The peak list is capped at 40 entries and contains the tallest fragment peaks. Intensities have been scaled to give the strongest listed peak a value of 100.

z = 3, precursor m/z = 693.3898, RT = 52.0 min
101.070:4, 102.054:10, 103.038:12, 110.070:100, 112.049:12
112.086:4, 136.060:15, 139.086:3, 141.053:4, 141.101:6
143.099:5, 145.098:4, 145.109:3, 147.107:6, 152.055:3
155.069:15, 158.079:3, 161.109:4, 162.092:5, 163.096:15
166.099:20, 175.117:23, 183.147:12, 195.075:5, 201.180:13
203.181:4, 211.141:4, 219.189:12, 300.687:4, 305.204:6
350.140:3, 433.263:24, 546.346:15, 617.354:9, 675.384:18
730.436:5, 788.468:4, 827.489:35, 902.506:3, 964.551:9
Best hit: [iTRAQ8plex]-QLEINPDHPIVETLR
Match probability: 0.99
Mass error: +0.1 ppm
Share of listed intensity explained: 61%
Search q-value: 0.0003
Protein match: Heat shock protein 83 (Hsp83, P02828)
Protein's organism: Drosophila melanogaster
Measured neutral mass: 2077.148 Da
Order taken from the database: P6-D7, V11-L14
Peaks accounted for:
imm Q	101.070
imm E	102.054
imm H	110.070
imm R-NH3	112.086
y1	175.117
internal PI-CO	183.147
internal PI	211.141
internal PDH	350.140
b1	433.263
b2	546.346
y5	617.354
b3	675.384
y6	730.436
b4	788.468
y7	827.489
b5	902.506
y8	964.551

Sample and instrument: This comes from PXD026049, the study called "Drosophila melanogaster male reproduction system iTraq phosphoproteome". Sample species: Drosophila melanogaster. Experimental condition: material: male reproductive system (testis, accessory gland, ejaculatory duct, ejaculatory bulb); extract: TiO2 phosphopeptide enrichment; mixed conditions: Wolbachia wMel-infected and uninfected males, 3 replicates each. Cleaved with trypsin. MS/MS on Q Exactive HF, fragmentation by HCD.